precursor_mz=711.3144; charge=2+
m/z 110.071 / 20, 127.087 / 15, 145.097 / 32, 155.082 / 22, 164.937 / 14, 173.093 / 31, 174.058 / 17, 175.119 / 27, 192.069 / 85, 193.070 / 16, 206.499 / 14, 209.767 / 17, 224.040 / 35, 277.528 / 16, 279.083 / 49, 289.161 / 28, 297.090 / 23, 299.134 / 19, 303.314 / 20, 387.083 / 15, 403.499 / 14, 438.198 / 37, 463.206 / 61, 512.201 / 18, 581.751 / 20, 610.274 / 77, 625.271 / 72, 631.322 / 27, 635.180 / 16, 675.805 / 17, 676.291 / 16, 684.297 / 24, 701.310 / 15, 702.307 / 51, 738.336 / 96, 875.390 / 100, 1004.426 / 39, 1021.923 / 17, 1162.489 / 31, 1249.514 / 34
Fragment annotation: 110.071: H immonium, 145.097: a2, 155.082: b2-H2O, 173.093: b2, 175.119: y1, 289.161: y3, 299.134: b4-H2O, 438.198: y7(2+), 463.206: y4, 581.751: y10(2+), 610.274: y5, 625.271: y11(2+), 675.805: y12(2+), 684.297: b7, 702.307: p-H2O(2+), 738.336: y6, 875.390: y7, 1004.426: y8, 1162.489: y10, 1249.514: y11
Interpretation: ATSGTEHQFC(pam)GGR
P(correct): 99%
PTMs: propionamide on C10
Calculated monoisotopic mass: 1420.6154 Da
Precursor mass error: -0.8 ppm
Intensity explained: 65%
Bond coverage: 10 of 12
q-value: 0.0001
Protein's organism: Mus musculus
Measured neutral mass: 1420.614 Da
Stretches of unproven order: G4-T5

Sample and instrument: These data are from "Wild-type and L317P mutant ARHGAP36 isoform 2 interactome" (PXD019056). organism=Mus musculus. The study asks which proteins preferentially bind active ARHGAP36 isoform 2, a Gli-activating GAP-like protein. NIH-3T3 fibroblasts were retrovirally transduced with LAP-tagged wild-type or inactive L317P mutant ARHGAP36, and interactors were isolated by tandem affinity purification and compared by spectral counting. Proteins were proteolysed with trypsin.